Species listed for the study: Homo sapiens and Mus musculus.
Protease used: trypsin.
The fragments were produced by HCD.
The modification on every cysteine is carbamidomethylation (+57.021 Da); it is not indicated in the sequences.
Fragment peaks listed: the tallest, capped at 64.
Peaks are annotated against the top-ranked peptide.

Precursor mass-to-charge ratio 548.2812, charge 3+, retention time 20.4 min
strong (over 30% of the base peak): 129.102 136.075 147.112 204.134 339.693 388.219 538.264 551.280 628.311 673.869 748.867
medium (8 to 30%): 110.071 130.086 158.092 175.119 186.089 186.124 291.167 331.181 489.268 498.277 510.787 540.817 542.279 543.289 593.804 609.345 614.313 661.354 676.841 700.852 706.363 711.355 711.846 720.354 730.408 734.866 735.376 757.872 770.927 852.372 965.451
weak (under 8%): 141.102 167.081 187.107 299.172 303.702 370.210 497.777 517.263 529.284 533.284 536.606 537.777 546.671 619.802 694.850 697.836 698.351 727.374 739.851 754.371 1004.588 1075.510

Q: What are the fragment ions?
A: y1 +K at 147.112 | y2 +G at 204.134 | y3 +S at 291.167 | y4 +P at 388.219 | y5 +Y at 551.280 | y8 +GED at 852.372 | y9 +L at 965.451 | b5(2+) at 339.693 | b8(2+) +LGE at 489.268 | b10(2+) +DY at 628.311 | b11(2+) +P at 676.841 | b12(2+) +S at 720.354 | b13(2+) +G at 748.867 | y1-H2O at 129.102 | y1-NH3 at 130.086 | y2-H2O at 186.124 | y2-NH3 at 187.107 | y4-H2O at 370.210 | y13-H2O(2+) at 734.866 | b5-NH3 at 661.354 | b5-NH3(2+) at 331.181 | b9-H2O(2+) at 537.777 | b9-NH3(2+) at 538.264 | b10-NH3(2+) at 619.802 | b12-H2O(2+) at 711.355 | b12-NH3(2+) at 711.846 | parent-H2O(3+) at 542.279 | immonium H at 110.071 | immonium Y at 136.075

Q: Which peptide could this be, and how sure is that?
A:
- RHRLDLGEDYPSGK | 99%

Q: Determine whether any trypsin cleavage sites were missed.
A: 2 (after R1 and R3).

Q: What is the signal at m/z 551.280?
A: Peak m/z 551.280 -> y5: the last 5 residues (YPSGK), charge 1+.